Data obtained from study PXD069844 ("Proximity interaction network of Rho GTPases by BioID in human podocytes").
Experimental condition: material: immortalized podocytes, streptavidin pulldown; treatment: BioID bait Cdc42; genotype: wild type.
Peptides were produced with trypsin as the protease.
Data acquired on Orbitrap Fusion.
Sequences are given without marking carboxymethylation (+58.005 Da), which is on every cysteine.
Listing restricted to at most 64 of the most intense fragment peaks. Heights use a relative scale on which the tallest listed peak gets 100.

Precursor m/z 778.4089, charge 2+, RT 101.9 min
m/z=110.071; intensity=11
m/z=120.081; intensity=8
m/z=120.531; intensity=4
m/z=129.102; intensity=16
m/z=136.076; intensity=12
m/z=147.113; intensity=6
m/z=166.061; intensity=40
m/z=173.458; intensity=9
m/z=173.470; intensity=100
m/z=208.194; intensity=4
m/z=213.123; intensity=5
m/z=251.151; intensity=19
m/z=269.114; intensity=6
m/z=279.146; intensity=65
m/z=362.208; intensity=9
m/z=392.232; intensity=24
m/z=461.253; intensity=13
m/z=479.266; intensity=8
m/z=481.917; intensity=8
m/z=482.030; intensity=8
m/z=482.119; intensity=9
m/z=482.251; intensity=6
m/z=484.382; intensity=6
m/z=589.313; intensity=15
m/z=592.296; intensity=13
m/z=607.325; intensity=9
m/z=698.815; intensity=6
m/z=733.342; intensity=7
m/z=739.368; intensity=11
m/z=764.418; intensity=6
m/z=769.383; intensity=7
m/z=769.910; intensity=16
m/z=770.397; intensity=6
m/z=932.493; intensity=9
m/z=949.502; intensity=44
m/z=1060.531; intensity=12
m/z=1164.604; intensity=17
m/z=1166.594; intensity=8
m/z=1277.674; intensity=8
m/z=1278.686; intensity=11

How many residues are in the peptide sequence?
Residue count: 13.

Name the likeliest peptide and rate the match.
* [Formyl]-HLLSQPLFTESQK | 0.90

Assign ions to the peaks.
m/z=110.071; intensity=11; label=immonium H
m/z=120.081; intensity=8; label=immonium F
m/z=120.531; intensity=4; label=unknown
m/z=129.102; intensity=16; label=y1-H2O
m/z=136.076; intensity=12; label=unknown
m/z=147.113; intensity=6; label=y1
m/z=166.061; intensity=40; label=b1
m/z=173.458; intensity=9; label=unknown
m/z=173.470; intensity=100; label=unknown
m/z=208.194; intensity=4; label=unknown
m/z=213.123; intensity=5; label=unknown
m/z=251.151; intensity=19; label=a2
m/z=269.114; intensity=6; label=unknown
m/z=279.146; intensity=65; label=b2
m/z=362.208; intensity=9; label=y3
m/z=392.232; intensity=24; label=b3
m/z=461.253; intensity=13; label=b4-H2O
m/z=479.266; intensity=8; label=b4
m/z=481.917; intensity=8; label=unknown
m/z=482.030; intensity=8; label=unknown
m/z=482.119; intensity=9; label=unknown
m/z=482.251; intensity=6; label=unknown
m/z=484.382; intensity=6; label=unknown
m/z=589.313; intensity=15; label=b5-H2O
m/z=592.296; intensity=13; label=y5
m/z=607.325; intensity=9; label=b5
m/z=698.815; intensity=6; label=unknown
m/z=733.342; intensity=7; label=unknown
m/z=739.368; intensity=11; label=y6
m/z=764.418; intensity=6; label=unknown
m/z=769.383; intensity=7; label=unknown
m/z=769.910; intensity=16; label=prec-NH3^2+
m/z=770.397; intensity=6; label=unknown
m/z=932.493; intensity=9; label=y8-NH3
m/z=949.502; intensity=44; label=y8
m/z=1060.531; intensity=12; label=y9-NH3
m/z=1164.604; intensity=17; label=y10
m/z=1166.594; intensity=8; label=unknown
m/z=1277.674; intensity=8; label=y11
m/z=1278.686; intensity=11; label=y11 isotope

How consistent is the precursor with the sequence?
A theoretical m/z of 778.4094 puts the error at -0.6 ppm.